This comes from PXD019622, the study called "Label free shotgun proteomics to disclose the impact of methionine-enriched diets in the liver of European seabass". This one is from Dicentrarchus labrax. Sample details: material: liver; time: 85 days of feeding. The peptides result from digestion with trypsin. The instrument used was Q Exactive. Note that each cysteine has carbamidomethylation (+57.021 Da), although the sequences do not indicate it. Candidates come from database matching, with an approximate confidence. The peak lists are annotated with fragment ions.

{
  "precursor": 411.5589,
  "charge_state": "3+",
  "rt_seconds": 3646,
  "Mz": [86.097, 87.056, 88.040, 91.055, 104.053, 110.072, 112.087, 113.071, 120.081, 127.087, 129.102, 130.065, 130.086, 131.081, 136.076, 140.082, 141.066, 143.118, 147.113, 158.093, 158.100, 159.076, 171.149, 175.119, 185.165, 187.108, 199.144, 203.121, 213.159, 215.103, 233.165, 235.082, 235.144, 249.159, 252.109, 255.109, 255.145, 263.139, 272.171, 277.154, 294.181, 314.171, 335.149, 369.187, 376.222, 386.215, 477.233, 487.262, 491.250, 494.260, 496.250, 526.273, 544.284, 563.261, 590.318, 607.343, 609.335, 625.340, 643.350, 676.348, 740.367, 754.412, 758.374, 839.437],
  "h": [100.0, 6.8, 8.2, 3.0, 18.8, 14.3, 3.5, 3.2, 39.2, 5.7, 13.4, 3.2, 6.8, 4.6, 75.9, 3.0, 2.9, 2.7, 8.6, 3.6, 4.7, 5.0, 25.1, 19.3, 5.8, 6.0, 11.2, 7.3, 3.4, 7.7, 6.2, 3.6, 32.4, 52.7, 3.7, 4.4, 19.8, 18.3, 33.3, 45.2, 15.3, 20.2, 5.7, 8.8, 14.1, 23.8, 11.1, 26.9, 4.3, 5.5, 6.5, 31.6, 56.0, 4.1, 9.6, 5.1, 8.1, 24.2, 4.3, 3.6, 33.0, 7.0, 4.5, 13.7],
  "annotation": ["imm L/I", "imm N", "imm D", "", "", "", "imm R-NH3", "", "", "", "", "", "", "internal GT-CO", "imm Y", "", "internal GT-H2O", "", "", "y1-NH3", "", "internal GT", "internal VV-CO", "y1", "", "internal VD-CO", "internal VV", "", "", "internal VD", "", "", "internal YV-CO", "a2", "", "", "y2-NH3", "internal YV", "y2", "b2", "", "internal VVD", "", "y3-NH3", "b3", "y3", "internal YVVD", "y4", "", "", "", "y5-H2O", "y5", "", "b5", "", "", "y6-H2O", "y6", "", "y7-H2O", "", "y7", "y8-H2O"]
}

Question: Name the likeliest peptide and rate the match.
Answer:
- IYVVDVGTNPR | 99%

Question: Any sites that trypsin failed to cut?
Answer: It has none.